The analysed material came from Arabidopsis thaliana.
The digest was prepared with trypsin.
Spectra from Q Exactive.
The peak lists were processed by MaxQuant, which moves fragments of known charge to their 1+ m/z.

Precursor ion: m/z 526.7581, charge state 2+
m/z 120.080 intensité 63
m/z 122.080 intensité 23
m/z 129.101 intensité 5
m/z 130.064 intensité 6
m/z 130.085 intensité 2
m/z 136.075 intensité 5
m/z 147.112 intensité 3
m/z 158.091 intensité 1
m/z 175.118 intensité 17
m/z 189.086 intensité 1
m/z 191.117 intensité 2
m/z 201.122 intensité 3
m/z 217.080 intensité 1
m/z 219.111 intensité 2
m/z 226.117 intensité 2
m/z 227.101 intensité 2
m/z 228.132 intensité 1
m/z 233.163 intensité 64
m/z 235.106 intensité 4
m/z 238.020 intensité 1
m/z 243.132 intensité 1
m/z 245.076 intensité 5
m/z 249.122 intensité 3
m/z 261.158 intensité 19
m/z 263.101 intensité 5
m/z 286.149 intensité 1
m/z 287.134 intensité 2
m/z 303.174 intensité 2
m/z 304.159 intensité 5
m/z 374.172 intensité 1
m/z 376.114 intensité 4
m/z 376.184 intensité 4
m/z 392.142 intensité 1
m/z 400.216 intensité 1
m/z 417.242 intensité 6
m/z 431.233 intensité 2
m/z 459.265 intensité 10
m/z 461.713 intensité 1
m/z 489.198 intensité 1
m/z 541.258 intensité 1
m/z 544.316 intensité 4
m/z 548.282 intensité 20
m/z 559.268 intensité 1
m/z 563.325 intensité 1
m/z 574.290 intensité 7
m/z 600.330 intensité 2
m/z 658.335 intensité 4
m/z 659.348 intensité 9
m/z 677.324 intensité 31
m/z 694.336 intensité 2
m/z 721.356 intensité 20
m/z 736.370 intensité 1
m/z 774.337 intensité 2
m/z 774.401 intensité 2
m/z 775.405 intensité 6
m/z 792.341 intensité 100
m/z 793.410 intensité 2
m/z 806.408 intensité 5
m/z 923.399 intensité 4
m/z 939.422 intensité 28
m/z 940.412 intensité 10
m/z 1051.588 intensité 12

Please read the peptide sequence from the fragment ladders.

Precursor m/z = 526.7581, charge = 2+, neutral mass = 1051.502 Da.

y ions in order from the C-terminus, measured from water plus a proton (19.018):
y1 175.118: +156.100 = R
y2 304.159: +129.041 = E
y3 417.242: +113.083 = L/I
y4 548.282: +131.040 = M
y5 677.324: +129.042 = E
y7 939.422: +262.098 = a gap that could be D + F, or M + M
From: last y ion; to: whole peptide (MH+); difference: 113.09 = L/I

b ions: N-terminus first, starting mass one proton (1.007):
b2 261.158: +260.151 = a gap that could be F + L/I
b3 376.184: +115.026 = D

Between the cleavages of b 261.158 and y 939.422, by the precursor mass: 147.06 = F

Matched to LFDEMLER, 1051.501 Da calc. The mass differences alone cannot distinguish L from I.

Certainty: 99%
Fragment assignments: 120.080 F immonium; 158.091 y_1-NH3; 175.118 y_1; 217.080 internal DE-CO; 233.163 a_2; 235.106 internal FD-CO; 243.132 internal LE; 245.076 internal DE; 261.158 b_2; 263.101 internal FD; 286.149 y_2-H2O; 287.134 y_2-NH3; 304.159 y_2; 374.172 internal EML; 376.114 internal DEM; 376.184 b_3; 392.142 internal FDE; 400.216 y_3-NH3; 417.242 y_3; 489.198 internal DEML; 548.282 y_4; 677.324 y_5; 774.337 y_6-H2O; 939.422 y_7